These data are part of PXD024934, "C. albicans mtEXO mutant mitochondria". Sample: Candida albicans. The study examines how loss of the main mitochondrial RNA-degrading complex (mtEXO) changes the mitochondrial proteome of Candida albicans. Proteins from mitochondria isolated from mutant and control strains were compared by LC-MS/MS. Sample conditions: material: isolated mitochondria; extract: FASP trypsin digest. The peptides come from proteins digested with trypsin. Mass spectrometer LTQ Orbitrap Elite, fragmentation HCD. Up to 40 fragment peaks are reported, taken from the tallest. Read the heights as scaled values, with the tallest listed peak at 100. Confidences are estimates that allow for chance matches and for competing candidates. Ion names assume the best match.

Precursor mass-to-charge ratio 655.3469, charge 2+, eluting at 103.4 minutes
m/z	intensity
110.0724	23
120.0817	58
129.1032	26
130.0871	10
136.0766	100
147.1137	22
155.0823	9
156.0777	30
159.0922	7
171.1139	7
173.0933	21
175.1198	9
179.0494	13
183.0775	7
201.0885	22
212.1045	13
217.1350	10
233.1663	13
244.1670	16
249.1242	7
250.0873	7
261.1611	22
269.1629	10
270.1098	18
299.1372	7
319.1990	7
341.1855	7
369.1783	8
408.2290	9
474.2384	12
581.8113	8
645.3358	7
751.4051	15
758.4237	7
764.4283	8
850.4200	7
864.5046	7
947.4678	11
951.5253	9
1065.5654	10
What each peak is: 147.11 [y1+ +K] | 408.23 [y3+ +NF] | 751.41 [y6+ +TEL] | 951.53 [y8+ +SI] | 1065.57 [y9+ +N] | 581.81 [y10++ +P] | 129.10 [y1-H2O+] | 130.09 [y1-NH3+] | 217.14 [a2+] | 299.14 [internal-PNS] | 120.08 [F immonium]
Call: FPNSITELNFK - 99%
PTMs: none
Chemical formula: C61H92N14O18
Calculated monoisotopic mass: 1308.6714 Da
Matched intensity: 30%
Bonds covered: 6 of 10
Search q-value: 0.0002
Residues whose order the peaks leave open: S4-I5, T6-L8, N9-F10